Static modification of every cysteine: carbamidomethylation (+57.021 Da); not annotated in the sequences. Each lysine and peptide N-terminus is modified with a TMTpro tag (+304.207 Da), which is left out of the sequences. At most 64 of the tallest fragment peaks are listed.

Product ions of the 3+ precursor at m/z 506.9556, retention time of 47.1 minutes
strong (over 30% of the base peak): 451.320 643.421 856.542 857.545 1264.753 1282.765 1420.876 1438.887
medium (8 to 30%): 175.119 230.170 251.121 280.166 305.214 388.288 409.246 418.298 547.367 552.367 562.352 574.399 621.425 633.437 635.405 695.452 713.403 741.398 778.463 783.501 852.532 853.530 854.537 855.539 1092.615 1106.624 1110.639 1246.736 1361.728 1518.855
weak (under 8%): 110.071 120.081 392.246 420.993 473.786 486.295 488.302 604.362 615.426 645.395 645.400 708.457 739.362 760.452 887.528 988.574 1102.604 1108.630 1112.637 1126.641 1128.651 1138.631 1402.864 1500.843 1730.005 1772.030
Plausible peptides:
#1 IRS(ph)PETK	50%
#2 LRS(ph)PETK	50%
Measured neutral mass: 1517.845 Da
Annotation (best match):
b3-H3PO4: 643.421
y1: 451.320
y4: 778.463
b3: 741.398
a3: 713.403
b2: 574.399
y2: 552.367
tag ion: 305.214
prec: 1518.855
b1: 418.298
y4-H2O: 760.452

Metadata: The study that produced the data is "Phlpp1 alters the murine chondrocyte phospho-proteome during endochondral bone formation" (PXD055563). This one is from Mus musculus. Protein digestion was performed with trypsin. Acquired on Orbitrap Fusion Lumos.